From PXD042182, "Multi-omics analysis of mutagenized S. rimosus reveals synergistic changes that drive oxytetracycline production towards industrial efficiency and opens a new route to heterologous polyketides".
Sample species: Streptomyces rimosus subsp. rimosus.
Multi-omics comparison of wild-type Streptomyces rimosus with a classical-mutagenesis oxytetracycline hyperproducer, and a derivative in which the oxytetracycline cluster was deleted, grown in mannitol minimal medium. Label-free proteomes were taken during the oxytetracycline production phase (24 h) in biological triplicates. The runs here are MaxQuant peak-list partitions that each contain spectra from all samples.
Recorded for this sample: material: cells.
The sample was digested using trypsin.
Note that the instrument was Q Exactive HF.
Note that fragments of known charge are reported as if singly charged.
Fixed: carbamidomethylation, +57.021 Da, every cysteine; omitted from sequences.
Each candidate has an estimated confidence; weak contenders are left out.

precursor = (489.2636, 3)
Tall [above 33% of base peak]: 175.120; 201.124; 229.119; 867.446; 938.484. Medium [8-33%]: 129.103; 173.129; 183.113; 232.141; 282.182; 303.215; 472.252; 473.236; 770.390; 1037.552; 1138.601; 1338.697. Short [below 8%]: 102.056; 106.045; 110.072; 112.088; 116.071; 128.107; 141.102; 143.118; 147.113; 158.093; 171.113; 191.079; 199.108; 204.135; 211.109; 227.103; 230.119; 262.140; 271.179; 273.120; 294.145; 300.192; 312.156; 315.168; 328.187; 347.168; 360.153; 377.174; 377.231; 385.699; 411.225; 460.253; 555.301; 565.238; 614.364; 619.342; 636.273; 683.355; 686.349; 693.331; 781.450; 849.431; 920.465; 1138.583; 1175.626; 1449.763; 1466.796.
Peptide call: VEVTVAPSQHDKR (prob. 0.99)
Mods: none
Elemental formula: C62H104N20O21
Calculated mass: 1464.7685 Da
Error: +0.3 ppm
Matched intensity: 69%
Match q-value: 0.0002
Protein match: Oxidoreductase (SRIMR7_22680, A0ABY3Z624)
Protein positions: 363-375
Protein's organism: Streptomyces rimosus
Neutral mass: 1464.769 Da
Order not fixed by the main ion series: V1-E2, H10-D11
Marked peaks: y_1 (175.120); y_2 (303.215); y_4 (555.301); y_5 (683.355); y_6 (770.390); y_6++ (385.699); y_7 (867.446); y_8 (938.484); y_9 (1037.552); y_10 (1138.601); y_11++ (619.342); b_2 (229.119); b_3 (328.187); y_1-NH3 (158.093); y_7-H2O (849.431); y_8-H2O (920.465); b_2-H2O (211.109); b_4-H2O (411.225); a_2 (201.124); a_3 (300.192); internal VA-CO (143.118); internal VA (171.113); internal PSQHD (565.238); internal PSQHDK (693.331); immonium E (102.056); immonium H (110.072); immonium R-NH3 (112.088)